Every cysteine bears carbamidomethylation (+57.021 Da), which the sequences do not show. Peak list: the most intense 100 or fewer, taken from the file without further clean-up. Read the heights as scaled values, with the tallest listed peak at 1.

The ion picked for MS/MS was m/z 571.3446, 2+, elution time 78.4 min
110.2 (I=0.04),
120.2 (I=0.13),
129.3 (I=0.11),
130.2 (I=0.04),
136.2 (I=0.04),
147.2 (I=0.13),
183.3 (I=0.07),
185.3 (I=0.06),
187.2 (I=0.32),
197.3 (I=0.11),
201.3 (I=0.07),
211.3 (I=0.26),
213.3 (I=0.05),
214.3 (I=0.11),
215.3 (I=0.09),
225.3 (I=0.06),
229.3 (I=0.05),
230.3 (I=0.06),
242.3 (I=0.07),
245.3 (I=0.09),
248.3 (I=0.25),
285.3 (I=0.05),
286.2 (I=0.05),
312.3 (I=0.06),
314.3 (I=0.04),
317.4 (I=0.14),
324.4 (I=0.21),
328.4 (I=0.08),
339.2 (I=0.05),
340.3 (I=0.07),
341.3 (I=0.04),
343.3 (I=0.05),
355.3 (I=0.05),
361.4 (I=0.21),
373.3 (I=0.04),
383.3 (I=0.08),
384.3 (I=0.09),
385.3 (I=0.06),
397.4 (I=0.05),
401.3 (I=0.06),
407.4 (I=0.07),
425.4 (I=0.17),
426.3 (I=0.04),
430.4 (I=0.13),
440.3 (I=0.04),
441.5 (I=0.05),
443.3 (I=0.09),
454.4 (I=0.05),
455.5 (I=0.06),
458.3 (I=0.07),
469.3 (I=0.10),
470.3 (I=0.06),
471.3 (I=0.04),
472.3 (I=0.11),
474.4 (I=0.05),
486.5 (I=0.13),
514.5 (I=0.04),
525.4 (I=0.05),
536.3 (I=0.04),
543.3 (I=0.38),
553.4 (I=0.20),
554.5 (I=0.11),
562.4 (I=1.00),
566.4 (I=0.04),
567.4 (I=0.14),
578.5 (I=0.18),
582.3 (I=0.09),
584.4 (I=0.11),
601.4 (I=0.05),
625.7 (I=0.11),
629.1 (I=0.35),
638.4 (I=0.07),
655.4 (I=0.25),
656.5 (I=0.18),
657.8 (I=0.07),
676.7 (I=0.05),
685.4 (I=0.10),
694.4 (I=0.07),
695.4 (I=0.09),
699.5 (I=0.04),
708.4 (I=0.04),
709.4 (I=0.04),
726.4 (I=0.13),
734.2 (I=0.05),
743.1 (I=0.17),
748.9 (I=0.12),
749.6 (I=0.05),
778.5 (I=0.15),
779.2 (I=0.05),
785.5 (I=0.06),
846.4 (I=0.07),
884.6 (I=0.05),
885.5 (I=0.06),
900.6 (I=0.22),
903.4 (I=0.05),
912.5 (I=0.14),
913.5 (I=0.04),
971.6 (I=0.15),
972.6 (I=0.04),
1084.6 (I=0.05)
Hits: {"QLDEILLGLK": "99%"}
Mods: none | Formula: C52H92N12O16 | Cleavages seen: 7 of 9 | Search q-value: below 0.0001 | Protein: Uncharacterized protein (SPN3US_0212, G5DEV5) | Species: Salmonella phage | Observed mass: 1140.675 Da | Stretches of unproven order: Q1-L2, G8-L9
Assignments:
- y1-H2O+, 129.3
- y1+, 147.2
- a2+, 214.3
- b2-NH3+, 225.3
- y3+, 317.4
- b3-H2O+, 339.2
- b3-NH3+, 340.3
- y4+, 430.4
- a4+, 458.3
- b4-NH3+, 469.3
- b4+, 486.5
- y5+, 543.3
- precursor-H2O++, 562.4
- b5-NH3+, 582.3
- b6-H2O+, 694.4
- b6-NH3+, 695.4
- y7+, 785.5
- y8+, 900.6

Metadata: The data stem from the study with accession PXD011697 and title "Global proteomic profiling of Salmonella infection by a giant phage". The analysed material came from Salmonella phage SPN3US. The enzyme used for digestion was trypsin. Data were collected on Orbitrap Fusion Lumos. Fragment tolerance: 0.5 m/z.